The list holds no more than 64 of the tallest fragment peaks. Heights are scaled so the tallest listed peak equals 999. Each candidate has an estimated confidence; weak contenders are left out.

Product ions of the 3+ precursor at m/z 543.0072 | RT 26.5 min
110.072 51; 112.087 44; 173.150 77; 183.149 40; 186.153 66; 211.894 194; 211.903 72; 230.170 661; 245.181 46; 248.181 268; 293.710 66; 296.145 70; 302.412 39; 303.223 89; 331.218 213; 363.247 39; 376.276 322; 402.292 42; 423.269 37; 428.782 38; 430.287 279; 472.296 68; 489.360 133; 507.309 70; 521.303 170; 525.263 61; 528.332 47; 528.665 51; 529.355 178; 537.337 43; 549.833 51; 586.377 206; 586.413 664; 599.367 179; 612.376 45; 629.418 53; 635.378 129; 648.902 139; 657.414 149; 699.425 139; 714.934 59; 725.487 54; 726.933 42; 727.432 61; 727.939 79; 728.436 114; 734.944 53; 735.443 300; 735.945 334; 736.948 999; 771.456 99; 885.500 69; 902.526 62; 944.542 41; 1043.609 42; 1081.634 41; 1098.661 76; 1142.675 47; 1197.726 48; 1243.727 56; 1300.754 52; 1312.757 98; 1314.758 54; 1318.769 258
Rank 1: [+229.1629]-TVVGANNRPLK[+229.1629] (confident)
Modified residues: a TMT 6/10/11-plex tag on the N-terminus and a TMT 6/10/11-plex tag on K11; Molecular formula: C66[13C]8H129N19[15N]2O19; Theoretical neutral mass: 1625.9983 Da; Explained intensity: 50%; Bonds covered: 10 of 10; Measured neutral mass: 1626.000 Da; Order not shown by the fragments: none
Annotated peaks:
112.087,immonium R-NH3
230.170,cleaved tag
245.181,y2^2
293.710,y3^2
303.223,a1
331.218,b1
363.247,y4-NH3^2
376.276,y1
402.292,a2
428.782,y5^2
430.287,b2
489.360,y2
521.303,b8^2
529.355,b3
537.337,precursor-NH3^3
549.833,y8^2
586.377,b4
586.413,y3
599.367,y9^2
629.418,a5
648.902,y10^2
657.414,b5
725.487,y4-NH3
771.456,b6
885.500,b7
1081.634,y8-NH3
1098.661,y8
1197.726,y9

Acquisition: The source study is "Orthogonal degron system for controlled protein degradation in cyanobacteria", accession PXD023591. organism=Synechococcus elongatus PCC 7942 = FACHB-805. Sample details: strain: PCC 7942; method: TMT labelling, nanoLC-MS/MS Q Exactive HF-X, HCD DDA; mixed conditions: uninduced, 2 h induced, 4 h induced degron system (3 replicates each). Proteins were digested with trypsin.